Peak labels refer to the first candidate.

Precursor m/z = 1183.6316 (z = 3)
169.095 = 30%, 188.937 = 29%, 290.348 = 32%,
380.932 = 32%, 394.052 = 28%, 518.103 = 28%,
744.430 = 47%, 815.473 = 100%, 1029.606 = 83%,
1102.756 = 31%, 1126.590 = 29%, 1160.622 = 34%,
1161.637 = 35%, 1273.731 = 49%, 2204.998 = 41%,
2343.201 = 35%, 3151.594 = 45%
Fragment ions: y8 = 744.430, y9 +A = 815.473, y11 +TL = 1029.606, y13 +LM = 1273.731
Leading candidate: QKIEEAQLANPDIPLGPAENFLMTLASIGGLAAR
How sure: low
Neutral mass: 3547.873 Da

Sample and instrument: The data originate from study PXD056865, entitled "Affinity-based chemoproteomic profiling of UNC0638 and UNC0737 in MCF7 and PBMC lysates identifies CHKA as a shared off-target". The specimen is from Homo sapiens. Conditions of this sample: strain: MCF7; material: whole cell lysate; extract: affinity pull-down on immobilised UNC0965 (biotinylated UNC0638). Digestion of the proteins employed trypsin. The instrument was Q Exactive. The software merged each recognised isotope cluster into one peak at charge 1.